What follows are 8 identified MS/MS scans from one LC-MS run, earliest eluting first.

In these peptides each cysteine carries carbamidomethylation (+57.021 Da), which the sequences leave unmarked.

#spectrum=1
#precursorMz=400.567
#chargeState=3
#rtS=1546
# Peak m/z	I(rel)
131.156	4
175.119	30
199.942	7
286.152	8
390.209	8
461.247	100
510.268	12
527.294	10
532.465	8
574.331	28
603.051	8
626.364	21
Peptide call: KNGINVIASQR (confidence 99%)
Protein: Titin (Ttn, A2ASS6)
Residues: 8791-8801
Taxon: Mus musculus
Observed mass: 1198.679 Da
Assigned peaks: y1 (175.119); y2-NH3 (286.152); y3 (390.209); y4 (461.247); b5-NH3 (510.268); b5 (527.294); y5 (574.331); b6 (626.364)

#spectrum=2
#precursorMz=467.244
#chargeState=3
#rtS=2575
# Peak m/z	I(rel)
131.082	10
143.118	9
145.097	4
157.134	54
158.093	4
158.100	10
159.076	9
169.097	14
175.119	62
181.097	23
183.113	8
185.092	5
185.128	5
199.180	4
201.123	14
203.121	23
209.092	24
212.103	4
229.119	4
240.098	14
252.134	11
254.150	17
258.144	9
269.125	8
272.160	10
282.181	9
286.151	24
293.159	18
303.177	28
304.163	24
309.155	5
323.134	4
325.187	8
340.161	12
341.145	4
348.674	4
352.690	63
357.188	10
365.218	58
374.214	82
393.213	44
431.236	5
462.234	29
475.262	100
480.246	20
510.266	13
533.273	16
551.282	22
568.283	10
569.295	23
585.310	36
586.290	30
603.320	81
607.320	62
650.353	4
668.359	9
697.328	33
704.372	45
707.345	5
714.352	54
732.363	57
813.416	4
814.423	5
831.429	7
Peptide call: EPAISAVEQTAQR (confidence 99%)
Protein: Titin (Ttn, A2ASS6)
Residues: 439-451
Taxon: Mus musculus
Observed mass: 1398.710 Da
Assigned peaks: int SA-CO (131.082); int AI-CO (157.134); y1-NH3 (158.093); int SA (159.076); int PA (169.097); y1 (175.119); int IS-H2O (183.113); int AI (185.128); int IS (201.123); b2-H2O (209.092); int VE (229.119); int AIS-H2O (254.150); int SAV (258.144); int AIS (272.160); int PAI (282.181); y2-NH3 (286.151); y5-H2O++ (293.159); y2 (303.177); y3-NH3 (357.188); y3 (374.214); b4-H2O (393.213); y4 (475.262); b5-H2O (480.246); b6-H2O (551.282); b6 (569.295); y5-H2O (585.310); y5-NH3 (586.290); y5 (603.320); b7-H2O (650.353); b7 (668.359); y6-H2O (714.352); y6 (732.363); y7-H2O (813.416); y7 (831.429)

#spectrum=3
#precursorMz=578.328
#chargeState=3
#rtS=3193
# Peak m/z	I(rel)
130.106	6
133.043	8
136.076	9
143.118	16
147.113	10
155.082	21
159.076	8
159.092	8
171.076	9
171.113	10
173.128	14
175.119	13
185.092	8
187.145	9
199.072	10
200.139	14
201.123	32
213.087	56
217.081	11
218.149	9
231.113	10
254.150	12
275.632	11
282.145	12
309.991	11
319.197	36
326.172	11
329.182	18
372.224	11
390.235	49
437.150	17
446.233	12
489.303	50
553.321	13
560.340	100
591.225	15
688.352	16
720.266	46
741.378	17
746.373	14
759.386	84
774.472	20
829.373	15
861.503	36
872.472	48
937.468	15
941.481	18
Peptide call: KEVETTALSTIAVATAK (confidence 99%)
Protein: Titin (Ttn, A2ASS6)
Residues: 650-666
Taxon: Mus musculus
Observed mass: 1731.962 Da
Assigned peaks: int AV-CO (143.118); y1 (147.113); int AV (171.113); y2-H2O (200.139); y2-NH3 (201.123); y2 (218.149); y3 (319.197); y4-H2O (372.224); y4 (390.235); y5 (489.303); y6 (560.340); b6 (688.352); b7-H2O (741.378); b7 (759.386); y8 (774.472); y9 (861.503); b8 (872.472)

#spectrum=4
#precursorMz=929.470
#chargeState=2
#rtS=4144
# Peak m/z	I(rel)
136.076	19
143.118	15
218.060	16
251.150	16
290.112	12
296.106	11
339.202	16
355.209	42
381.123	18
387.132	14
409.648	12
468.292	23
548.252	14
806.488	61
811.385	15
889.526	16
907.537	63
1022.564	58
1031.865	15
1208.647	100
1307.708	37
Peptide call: GIGCYVWDTPQILHAK (confidence 90%)
Protein: Nebulin (Neb, A0A571BF58)
Residues: 5332-5347
Taxon: Mus musculus
Observed mass: 1856.925 Da
Assigned peaks: imm(Y) (136.076); a2 (143.118); int GC (218.060); int LH (251.150); int PQI (339.202); y3 (355.209); int GCY (381.123); y4 (468.292); y7 (806.488); y8-H2O (889.526); y8 (907.537); y9 (1022.564); y10 (1208.647); y11 (1307.708)

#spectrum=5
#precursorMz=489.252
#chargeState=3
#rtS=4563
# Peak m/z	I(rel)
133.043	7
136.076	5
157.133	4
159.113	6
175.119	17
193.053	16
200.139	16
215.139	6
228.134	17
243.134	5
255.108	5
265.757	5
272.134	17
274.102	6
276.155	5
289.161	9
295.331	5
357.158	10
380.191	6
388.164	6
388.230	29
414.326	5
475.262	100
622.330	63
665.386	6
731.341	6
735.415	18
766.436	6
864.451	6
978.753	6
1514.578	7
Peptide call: NLCTLELFSVNR (confidence 99%)
Protein: Titin (Ttn, A2ASS6)
Residues: 21138-21149
Taxon: Mus musculus
Observed mass: 1464.734 Da
Assigned peaks: imm(C(cam)) (133.043); y1 (175.119); a2 (200.139); int TL (215.139); b2 (228.134); int LE (243.134); y2-NH3 (272.134); y2 (289.161); b3 (388.164); y3 (388.230); y4 (475.262); y5 (622.330); b6 (731.341); y6 (735.415); y7 (864.451)

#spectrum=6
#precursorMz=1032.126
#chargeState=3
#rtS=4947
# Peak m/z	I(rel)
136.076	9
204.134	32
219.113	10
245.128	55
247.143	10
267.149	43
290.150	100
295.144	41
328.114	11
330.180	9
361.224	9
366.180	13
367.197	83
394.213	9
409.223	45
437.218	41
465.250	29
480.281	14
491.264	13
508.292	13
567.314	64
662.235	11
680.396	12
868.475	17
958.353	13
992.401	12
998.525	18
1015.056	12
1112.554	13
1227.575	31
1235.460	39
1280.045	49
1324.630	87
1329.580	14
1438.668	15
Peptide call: AAFFVTLDEDSHCYNPDDETSLSLYGK (confidence 99%)
Protein: Carnitine O-palmitoyltransferase 1, muscle isoform (Cpt1b, Q924X2)
Residues: 415-441
Taxon: Mus musculus
Observed mass: 3093.356 Da
Assigned peaks: imm(Y) (136.076); y2 (204.134); int AF (219.113); int FV (247.143); int FF-CO (267.149); b3 (290.150); int FF (295.144); int PDD (328.114); int AFF (366.180); y3 (367.197); int FFV (394.213); a4 (409.223); b4 (437.218); int AFFV (465.250); y4 (480.281); y5 (567.314); y6 (680.396); y8 (868.475); y10 (1112.554); y11 (1227.575); y22++ (1280.045); y12 (1324.630); y23++ (1329.580); y13 (1438.668)

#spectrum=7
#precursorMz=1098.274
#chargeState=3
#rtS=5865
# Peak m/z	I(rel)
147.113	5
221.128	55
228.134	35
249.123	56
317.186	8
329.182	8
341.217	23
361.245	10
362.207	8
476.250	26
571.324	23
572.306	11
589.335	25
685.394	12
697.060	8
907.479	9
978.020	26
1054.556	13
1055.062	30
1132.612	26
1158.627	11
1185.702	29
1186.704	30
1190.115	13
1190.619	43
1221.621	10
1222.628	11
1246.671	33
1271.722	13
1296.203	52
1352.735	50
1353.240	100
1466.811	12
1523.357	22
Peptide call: TFINIIVLDRPGPPTGPVAISDITEESVTLK (confidence 90%)
Protein: Titin (Ttn, A2ASS6)
Residues: 28349-28379
Taxon: Mus musculus
Observed mass: 3291.800 Da
Assigned peaks: y1 (147.113); a2 (221.128); int IN (228.134); b2 (249.123); int INI (341.217); y3 (361.245); b3 (362.207); b4 (476.250); b5-H2O (571.324); b5-NH3 (572.306); b5 (589.335); b6-NH3 (685.394); y21++ (1054.556); y21++ isotope (1055.062); y22++ (1132.612); b10 (1185.702); b10 isotope (1186.704); y23++ (1190.115); y11 (1221.621); y11 isotope (1222.628); y24++ (1246.671); y25++ (1296.203); y26++ (1352.735); y26++ isotope (1353.240)

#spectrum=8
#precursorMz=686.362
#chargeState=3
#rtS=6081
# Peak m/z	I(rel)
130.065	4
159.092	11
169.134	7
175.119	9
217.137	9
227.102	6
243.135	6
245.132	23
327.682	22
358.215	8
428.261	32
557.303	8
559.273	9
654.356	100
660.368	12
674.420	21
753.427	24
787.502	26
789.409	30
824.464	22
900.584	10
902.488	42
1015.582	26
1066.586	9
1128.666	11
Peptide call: TGDTAIFWVELAVPEGPVR (confidence 90%)
Protein: Obscurin (Obscn, A2AAJ9)
Residues: 432-450
Taxon: Mus musculus
Observed mass: 2056.064 Da
Assigned peaks: imm(W) (159.092); y1 (175.119); int PE (227.102); int EL (243.135); y6++ (327.682); y4 (428.261); y5 (557.303); b6 (559.273); y6 (654.356); y7 (753.427); y8 (824.464); y10 (1066.586)
Apparently also in the isolation window: LMLLLEVISGER/2 at m/z 686.90, with b2 (245.132); b3 (358.215); y6 (660.368); y7 (789.409); y8 (902.488); y9 (1015.582); y10 (1128.666)

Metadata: Source species: Mus musculus. Experimental condition: material: soleus muscle fiber sarcoplasm, laser-microdissected; extract: tryptic digest. The proteins had been digested by trypsin. The data come from Q Exactive.